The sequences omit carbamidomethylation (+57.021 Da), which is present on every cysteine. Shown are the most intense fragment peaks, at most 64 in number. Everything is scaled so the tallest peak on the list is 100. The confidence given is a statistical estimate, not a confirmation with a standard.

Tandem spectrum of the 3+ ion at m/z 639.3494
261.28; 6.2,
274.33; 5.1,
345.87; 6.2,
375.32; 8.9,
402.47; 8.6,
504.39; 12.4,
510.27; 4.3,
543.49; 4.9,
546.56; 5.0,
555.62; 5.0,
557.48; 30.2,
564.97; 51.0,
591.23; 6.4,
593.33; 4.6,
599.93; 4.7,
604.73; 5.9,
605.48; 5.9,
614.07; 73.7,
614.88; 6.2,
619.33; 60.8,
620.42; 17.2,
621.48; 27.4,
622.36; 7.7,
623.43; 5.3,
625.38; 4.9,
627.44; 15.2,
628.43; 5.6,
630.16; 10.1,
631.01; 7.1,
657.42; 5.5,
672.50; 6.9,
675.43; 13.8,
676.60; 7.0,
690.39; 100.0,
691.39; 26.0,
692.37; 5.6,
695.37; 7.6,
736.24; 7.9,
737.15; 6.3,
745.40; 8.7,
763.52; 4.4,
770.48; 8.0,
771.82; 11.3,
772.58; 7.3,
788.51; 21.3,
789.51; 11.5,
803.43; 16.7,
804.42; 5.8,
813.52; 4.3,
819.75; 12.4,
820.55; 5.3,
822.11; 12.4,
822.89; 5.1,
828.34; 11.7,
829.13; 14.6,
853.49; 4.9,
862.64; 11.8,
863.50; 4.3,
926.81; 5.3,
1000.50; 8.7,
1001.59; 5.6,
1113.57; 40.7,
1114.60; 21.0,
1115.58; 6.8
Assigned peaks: 274.33 (y2 +VR) | 375.32 (y3 +T) | 504.39 (y4 +E) | 619.33 (y5 +D) | 690.39 (y6 +A) | 803.43 (y7 +I) | 402.47 (y7²⁺) | 564.97 (y10²⁺ +PDL) | 621.48 (y11²⁺ +L) | 828.34 (y15²⁺) | 261.28 (b2 +LF) | 675.43 (b6) | 788.51 (b7 +L) | 1000.50 (b9 +PD) | 1113.57 (b10 +L) | 557.48 (b10²⁺) | 614.07 (b11²⁺ +I) | 822.11 (b15²⁺) | 657.42 (b6-H2O) | 770.48 (b7-H2O) | 862.64 (b16-H2O²⁺) | 771.82 (y14²⁺ or b14²⁺) | 620.42 (y5 isotope) | 676.60 (b6 isotope) | 691.39 (y6 isotope) | 789.51 (b7 isotope) | 804.42 (y7 isotope) | 1001.59 (b9 isotope) | 1114.60 (b10 isotope)
Matches:
#1 LFIATELPDLIADETVR (confidence 0.99)
Molecular formula: C87H142N20O28 | Explained intensity: 73% | Measured neutral mass: 1915.026 Da | Residues the ladder does not order: L1-F2, I3-E6, P8-D9, V16-R17

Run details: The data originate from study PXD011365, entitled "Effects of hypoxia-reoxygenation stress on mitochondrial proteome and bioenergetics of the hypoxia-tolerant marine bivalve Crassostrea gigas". Taxon: Magallana gigas. Sample conditions: material: gill mitochondria; extract: phosphoprotein-enriched mitochondrial proteins. For digestion, trypsin was used. Fragments were measured at unit resolution, so match them within 0.5 m/z.